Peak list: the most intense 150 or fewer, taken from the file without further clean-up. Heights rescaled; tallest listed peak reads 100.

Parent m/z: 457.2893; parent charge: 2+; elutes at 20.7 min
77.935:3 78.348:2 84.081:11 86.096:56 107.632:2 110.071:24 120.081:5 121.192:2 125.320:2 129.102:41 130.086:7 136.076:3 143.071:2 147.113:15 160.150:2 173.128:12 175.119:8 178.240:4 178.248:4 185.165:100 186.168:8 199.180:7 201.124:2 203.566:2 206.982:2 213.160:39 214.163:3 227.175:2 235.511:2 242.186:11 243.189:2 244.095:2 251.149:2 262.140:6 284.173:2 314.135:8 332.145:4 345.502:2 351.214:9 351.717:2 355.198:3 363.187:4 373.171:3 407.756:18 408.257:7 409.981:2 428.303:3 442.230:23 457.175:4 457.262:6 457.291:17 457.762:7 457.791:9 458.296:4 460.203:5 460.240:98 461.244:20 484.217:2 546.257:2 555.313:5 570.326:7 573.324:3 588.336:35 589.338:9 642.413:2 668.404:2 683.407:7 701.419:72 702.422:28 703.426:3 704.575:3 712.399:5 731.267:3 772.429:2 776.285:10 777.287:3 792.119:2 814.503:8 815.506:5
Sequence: VIIKPTDK (firm, 99%)
PTMs: none
Molecular formula: C42H76N10O12
Monoisotopic mass: 912.5644 Da
Mass error: -0.4 ppm
Explained intensity: 80%
Backbone bonds with an ion: 7 of 7
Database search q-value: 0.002
Precursor neutral mass: 912.564 Da
Termini: one end was not made by the enzyme
Fragment ions: 84.08 -> imm K-NH3; 86.10 -> imm L/I; 129.10 -> y1-H2O; 130.09 -> y1-NH3; 147.11 -> y1; 185.17 -> a2; 186.17 -> a2+i; 199.18 -> internal-II-CO; 213.16 -> b2; 214.16 -> b2+i; 227.18 -> internal-II; 242.19 -> internal-IK; 243.19 -> internal-IK+i; 262.14 -> y2; 314.14 -> internal-PTD; 351.21 -> y6^2; 351.72 -> y6^2+i; 363.19 -> y3; 407.76 -> y7^2; 408.26 -> y7^2+i; 442.23 -> y4-H2O; 457.29 -> precursor^2; 457.79 -> precursor^2+i; 458.30 -> precursor^2+2i; 460.24 -> y4; 461.24 -> y4+i; 570.33 -> y5-H2O; 588.34 -> y5; 589.34 -> y5+i; 683.41 -> y6-H2O; 701.42 -> y6; 702.42 -> y6+i; 703.43 -> y6+2i; 814.50 -> y7; 815.51 -> y7+i

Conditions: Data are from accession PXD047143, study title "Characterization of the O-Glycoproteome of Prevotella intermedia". The sample analysed here came from Prevotella intermedia ATCC 25611 = DSM 20706. Sample conditions: strain: ATCC 25611. Protein cleavage by trypsin. The peptide ions were fragmented by HCD; the mass spectrometer was Orbitrap Fusion Lumos.